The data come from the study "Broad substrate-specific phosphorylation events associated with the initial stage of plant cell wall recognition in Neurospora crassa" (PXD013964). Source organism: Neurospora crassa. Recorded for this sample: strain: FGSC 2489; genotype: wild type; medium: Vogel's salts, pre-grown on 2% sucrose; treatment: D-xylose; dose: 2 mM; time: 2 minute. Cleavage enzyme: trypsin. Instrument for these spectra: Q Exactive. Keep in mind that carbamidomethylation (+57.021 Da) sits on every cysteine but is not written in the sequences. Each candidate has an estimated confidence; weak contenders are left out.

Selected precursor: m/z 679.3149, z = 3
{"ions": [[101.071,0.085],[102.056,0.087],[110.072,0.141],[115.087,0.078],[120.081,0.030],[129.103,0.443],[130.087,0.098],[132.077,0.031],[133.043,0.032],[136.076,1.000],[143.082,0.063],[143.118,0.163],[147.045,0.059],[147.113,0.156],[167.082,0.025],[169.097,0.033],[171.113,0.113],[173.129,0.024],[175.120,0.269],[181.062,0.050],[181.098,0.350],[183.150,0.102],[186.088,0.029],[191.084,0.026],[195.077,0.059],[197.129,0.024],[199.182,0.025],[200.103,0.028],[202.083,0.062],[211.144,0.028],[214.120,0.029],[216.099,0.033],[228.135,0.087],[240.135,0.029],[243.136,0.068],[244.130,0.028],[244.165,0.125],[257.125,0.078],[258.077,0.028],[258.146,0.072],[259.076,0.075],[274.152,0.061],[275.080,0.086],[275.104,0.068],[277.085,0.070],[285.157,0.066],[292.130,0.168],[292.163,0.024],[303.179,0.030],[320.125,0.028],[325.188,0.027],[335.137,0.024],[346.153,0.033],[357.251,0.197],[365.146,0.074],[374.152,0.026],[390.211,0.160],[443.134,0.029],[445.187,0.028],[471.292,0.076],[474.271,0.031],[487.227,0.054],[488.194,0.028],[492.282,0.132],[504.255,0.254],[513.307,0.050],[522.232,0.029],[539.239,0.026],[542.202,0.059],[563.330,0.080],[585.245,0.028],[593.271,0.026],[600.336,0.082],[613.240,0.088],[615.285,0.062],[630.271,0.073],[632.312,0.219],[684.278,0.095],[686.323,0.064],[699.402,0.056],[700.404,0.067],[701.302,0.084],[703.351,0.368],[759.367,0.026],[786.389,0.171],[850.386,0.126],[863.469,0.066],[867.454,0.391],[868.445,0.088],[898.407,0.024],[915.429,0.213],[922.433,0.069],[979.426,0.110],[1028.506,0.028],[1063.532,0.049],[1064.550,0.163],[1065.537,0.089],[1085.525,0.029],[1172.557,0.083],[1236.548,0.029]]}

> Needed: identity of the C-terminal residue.
Arginine, i.e. R.

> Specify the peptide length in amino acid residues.
20 residues in total.

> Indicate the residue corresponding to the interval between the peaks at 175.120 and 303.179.
It works out to 128.059, which fits glutamine (Q) (residue mass 128.059).

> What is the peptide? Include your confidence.
AANCGGVAVSGLEM(ox)AQNSQR, 99%

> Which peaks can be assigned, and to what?
175.120 → y1
303.179 → y2
390.211 → y3
504.255 → y4
632.312 → y5
703.351 → y6
850.386 → y7
979.426 → y8
143.082 → b2
257.125 → b3
630.271 → b7
701.302 → b8
487.227 → y4-NH3
615.285 → y5-NH3
686.323 → y6-NH3
786.389 → y7-CH4SO
915.429 → y8-CH4SO
613.240 → b7-NH3
684.278 → b8-NH3
115.087 → a2
214.120 → int GGV
228.135 → int GVA
240.135 → int AVS-H2O
244.130 → int VSG
258.146 → int AVS
275.080 → int CGG
285.157 → int GGVA
374.152 → int CGGV
101.071 → imm. Q
102.056 → imm. E
133.043 → imm. C(cam)

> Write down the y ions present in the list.
y1, y2, y3, y4, y5, y6, y7 and y8.

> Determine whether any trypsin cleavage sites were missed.
None present.